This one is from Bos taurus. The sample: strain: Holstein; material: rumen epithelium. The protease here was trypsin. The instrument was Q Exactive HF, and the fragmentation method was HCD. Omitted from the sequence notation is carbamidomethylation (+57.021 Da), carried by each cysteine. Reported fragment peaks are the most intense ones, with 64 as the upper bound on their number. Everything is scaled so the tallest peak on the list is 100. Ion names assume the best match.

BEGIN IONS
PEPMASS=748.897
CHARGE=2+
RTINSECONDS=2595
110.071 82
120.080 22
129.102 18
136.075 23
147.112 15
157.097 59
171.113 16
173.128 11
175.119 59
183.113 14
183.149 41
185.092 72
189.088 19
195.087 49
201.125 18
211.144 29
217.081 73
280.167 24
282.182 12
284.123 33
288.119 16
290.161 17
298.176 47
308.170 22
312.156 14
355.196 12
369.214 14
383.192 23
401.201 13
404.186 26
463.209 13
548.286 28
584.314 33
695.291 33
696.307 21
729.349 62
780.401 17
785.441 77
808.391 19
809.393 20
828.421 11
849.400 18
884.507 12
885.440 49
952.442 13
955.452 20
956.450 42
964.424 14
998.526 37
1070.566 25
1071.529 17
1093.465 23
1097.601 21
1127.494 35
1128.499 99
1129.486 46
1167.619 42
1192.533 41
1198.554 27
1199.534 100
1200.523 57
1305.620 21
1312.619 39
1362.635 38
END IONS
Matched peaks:
y(1) +K	147.112
y(7)	785.441
y(8) +V	884.507
y(10) +GE	1070.566
y(11) +P	1167.619
y(11)^2+	584.314
b(2) +SE	217.081
b(8)	809.393
y(1)-H2O	129.102
b(3)-H2O	312.156
a(2)	189.088
Peptide: SELPGEVPLELGEK
Confidence: very high
Modified residues: none
Measured neutral mass: 1495.779 Da